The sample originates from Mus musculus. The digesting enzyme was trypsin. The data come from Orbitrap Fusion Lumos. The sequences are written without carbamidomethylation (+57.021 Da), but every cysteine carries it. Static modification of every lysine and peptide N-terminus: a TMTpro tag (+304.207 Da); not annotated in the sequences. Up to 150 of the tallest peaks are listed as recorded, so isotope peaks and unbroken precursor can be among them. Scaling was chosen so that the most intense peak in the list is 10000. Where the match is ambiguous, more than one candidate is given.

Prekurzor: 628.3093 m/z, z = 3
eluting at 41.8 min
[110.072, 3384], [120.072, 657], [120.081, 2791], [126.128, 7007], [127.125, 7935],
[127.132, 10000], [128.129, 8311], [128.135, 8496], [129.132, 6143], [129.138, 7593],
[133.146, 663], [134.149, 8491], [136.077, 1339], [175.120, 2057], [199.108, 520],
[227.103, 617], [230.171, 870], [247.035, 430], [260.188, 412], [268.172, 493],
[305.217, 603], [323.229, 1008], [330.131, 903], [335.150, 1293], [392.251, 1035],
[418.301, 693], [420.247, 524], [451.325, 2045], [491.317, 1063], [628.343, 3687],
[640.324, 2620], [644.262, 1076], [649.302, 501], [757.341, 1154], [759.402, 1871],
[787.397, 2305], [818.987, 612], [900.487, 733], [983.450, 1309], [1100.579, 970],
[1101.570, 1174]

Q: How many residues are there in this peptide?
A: 13 amino acid residues.

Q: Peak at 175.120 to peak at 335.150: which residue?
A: For a gap of 160.030, the match is cysteine (C) with carbamidomethylation, with residue mass 160.031.

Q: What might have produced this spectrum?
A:
1. DYGFLPELGHDCR, 99%

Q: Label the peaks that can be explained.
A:
H immonium	110.072
F immonium	120.081
tag reporter	126.128
tag reporter	127.125
tag reporter	127.132
tag reporter	128.129
tag reporter	128.135
tag reporter	129.132
tag reporter	129.138
tag reporter	133.146
tag reporter	134.149
Y immonium	136.077
y1+	175.120
PE-CO internal	199.108
PE internal	227.103
tag ion	305.217
y2+	335.150
a1+	392.251
b1+	420.247
b3+	640.324
y5+	644.262
PELGHD internal	649.302
y6+	757.341
a4+	759.402
b4+	787.397
b5+	900.487
y8+	983.450

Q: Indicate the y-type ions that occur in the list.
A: y1, y2, y5, y6 and y8.